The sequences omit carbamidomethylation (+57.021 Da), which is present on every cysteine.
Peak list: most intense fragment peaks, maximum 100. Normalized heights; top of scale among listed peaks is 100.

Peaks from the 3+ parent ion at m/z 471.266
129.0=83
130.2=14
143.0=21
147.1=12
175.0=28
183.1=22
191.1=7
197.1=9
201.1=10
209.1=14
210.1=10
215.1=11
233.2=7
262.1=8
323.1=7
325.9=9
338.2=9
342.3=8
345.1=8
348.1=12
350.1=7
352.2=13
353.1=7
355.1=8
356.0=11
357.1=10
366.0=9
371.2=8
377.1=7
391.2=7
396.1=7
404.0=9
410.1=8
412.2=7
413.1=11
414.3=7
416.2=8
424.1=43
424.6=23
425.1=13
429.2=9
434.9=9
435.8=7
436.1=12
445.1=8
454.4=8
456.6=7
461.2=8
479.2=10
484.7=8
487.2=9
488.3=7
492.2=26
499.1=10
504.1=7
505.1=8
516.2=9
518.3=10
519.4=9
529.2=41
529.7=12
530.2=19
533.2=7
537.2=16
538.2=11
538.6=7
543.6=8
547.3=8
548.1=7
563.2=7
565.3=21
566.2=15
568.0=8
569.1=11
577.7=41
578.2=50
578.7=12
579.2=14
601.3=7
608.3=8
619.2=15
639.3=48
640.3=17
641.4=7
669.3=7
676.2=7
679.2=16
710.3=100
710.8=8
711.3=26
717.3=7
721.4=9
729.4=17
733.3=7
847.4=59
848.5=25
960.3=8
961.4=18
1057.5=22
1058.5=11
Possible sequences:
* (+42.01)-SKPPIHAFFLGR [0.99]
Modifications: acetylation on the N-terminus; Chemical formula: C68H102N18O15; Theoretical neutral mass: 1410.7772 Da; Explained intensity: 38%; Neutral mass: 1410.776 Da
Ion assignments:
175.0	y1
345.1	y3
492.2	y4
639.3	y5
710.3	y6
847.4	y7
424.1	y7(2+)
1057.5	y9
529.2	y9(2+)
578.2	y10(2+)
355.1	b3
565.3	b5
619.2	b11(2+)
215.1	y2-NH3
547.3	b5-H2O
537.2	a5
640.3	y5 iso1
848.5	y7 iso1
1058.5	y9 iso1

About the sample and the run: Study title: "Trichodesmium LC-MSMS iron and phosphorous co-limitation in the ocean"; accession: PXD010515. The biological material was derived from Trichodesmium erythraeum IMS101. Sample conditions: strain: IMS101. Proteolysis was carried out with trypsin. Instrument: Orbitrap Fusion. Fragments were measured at unit resolution, so match them within 0.5 m/z.